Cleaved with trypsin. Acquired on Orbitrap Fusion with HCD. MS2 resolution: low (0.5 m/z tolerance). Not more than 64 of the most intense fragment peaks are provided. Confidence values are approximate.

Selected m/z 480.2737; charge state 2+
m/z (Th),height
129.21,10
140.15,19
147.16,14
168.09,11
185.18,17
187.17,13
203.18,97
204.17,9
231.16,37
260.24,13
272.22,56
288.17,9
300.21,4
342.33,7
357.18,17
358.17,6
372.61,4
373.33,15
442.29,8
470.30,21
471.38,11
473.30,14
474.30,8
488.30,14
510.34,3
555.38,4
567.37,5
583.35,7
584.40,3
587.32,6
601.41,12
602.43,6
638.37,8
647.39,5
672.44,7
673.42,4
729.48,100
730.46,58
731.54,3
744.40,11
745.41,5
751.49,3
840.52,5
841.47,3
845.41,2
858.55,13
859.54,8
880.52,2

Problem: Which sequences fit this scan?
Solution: TEGALDLLK
Match confidence: firm
Other possibilities: none

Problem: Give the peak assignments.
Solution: 129.21 -> y1-H2O, 147.16 -> y1, 203.18 -> a2, 231.16 -> b2, 260.24 -> y2, 288.17 -> b3, 373.33 -> y3, 470.30 -> y4-H2O, 488.30 -> y4, 583.35 -> y5-H2O, 587.32 -> b6, 601.41 -> y5, 602.43 -> y5 iso1, 729.48 -> y7, 730.46 -> y7 iso1, 840.52 -> y8-H2O, 858.55 -> y8, 859.54 -> y8 iso1